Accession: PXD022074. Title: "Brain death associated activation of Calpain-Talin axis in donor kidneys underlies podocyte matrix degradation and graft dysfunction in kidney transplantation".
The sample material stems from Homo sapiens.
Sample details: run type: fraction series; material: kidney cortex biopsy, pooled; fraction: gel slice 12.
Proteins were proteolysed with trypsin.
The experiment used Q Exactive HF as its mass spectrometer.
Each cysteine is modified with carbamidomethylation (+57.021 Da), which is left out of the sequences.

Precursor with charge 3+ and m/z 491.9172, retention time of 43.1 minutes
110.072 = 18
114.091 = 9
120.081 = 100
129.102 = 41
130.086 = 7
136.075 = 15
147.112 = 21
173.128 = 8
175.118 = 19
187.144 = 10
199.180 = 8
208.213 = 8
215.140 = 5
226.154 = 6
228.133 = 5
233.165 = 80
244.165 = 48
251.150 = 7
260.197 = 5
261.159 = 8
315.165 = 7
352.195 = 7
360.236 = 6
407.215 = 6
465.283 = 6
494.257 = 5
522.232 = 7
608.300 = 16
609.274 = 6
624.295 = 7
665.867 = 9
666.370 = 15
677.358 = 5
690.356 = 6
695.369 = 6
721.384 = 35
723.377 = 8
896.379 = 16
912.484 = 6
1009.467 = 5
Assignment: ITLHITDASDMTR 99%
Modifications: none
Chemical formula: C61H104N18O22S
Monoisotopic mass: 1472.7293 Da
Precursor mass error: +0.3 ppm
Matched intensity: 16%
Backbone bonds with an ion: 7 of 12
Protein: Zinc finger protein ZPR1 (ZPR1, O75312)
Location: 311-323
Order not shown by the fragments: I1-T2, L3-H4, T6-A8, M11-T12
Peak labels: 175.118 (y1); 110.072 (imm H); 896.379 (y8); 187.144 (a2); 522.232 (y4); 407.215 (y3); 465.283 (b4); 609.274 (y5); 215.140 (b2); 1009.467 (y9)